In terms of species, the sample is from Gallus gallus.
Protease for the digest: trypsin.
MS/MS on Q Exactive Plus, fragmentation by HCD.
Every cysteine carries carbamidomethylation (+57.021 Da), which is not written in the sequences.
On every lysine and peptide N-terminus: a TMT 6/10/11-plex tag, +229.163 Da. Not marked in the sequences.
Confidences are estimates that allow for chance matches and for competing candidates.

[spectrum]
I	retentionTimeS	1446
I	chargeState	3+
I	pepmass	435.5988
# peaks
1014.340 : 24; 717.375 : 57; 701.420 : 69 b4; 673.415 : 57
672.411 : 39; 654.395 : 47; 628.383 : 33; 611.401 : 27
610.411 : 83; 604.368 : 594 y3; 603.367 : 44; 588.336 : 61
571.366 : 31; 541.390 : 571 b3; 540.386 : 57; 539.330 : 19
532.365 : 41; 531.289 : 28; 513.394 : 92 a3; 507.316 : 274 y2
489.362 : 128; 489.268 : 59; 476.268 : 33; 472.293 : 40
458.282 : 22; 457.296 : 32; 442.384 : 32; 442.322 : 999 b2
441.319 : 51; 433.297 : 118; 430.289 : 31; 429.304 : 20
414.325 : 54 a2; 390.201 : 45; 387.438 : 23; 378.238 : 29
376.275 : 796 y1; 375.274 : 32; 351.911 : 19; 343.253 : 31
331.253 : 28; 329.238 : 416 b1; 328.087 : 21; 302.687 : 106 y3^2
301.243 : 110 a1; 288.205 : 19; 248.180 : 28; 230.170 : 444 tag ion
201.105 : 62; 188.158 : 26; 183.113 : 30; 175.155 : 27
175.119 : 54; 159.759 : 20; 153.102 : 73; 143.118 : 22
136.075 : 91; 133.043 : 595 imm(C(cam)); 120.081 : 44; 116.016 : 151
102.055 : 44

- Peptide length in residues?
  It has 7 residues.

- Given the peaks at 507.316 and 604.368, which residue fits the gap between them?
  Measured gap 97.052 versus residue mass 97.053: a match to proline (P).

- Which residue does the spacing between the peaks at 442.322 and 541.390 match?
  Subtraction gives 99.068, which matches the residue mass of valine (V) (99.068).

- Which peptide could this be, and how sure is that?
  1. VLVCPMK - near certain, 98%

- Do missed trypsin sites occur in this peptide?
  It has none.

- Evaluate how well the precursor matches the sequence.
  Against the calculated m/z of 435.5993, the error is -1.2 ppm.

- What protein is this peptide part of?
  Retinoblastoma-binding protein 5 (RBBP5, Q5ZLX3), residues 123 to 129.

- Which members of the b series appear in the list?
  b1, b2, b3 and b4.